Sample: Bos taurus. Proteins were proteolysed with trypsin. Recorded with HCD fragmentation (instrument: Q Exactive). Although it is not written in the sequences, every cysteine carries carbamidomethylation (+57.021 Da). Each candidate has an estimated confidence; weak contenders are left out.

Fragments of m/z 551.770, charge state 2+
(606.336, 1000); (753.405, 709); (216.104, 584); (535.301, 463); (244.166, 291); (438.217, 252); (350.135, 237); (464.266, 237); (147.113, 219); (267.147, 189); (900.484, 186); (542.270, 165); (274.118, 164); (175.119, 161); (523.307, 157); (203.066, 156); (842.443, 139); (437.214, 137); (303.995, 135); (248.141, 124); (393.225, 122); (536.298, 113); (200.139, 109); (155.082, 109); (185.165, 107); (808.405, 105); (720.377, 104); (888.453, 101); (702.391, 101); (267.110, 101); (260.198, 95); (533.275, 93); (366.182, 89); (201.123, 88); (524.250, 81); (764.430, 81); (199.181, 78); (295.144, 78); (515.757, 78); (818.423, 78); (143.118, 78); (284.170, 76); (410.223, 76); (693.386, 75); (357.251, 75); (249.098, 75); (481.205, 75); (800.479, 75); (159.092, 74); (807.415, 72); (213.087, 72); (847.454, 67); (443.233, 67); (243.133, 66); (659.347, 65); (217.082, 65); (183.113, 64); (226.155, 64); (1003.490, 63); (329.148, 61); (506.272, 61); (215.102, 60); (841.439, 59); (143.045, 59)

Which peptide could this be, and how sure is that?
1. SDFFAAAFAR [firm, 99%]

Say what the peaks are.
y1	175.12
b2	203.07
b3	350.14
internal FFA	366.18
y3	393.23
y4	464.27
internal DFFA	481.21
y5	535.30
y6	606.34
y7	753.41

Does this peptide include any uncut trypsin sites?
Count: 0.

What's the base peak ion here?
What appears at m/z 606.336 is y6, namely the last 6 residues (AAAFAR), charge 1+.

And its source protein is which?
Tubulin-specific chaperone C (TBCC, Q3SZE9), residues 57 to 66.

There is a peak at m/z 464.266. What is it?
m/z 464.266 is identified as y4, representing the last 4 residues (AFAR), charge 1+.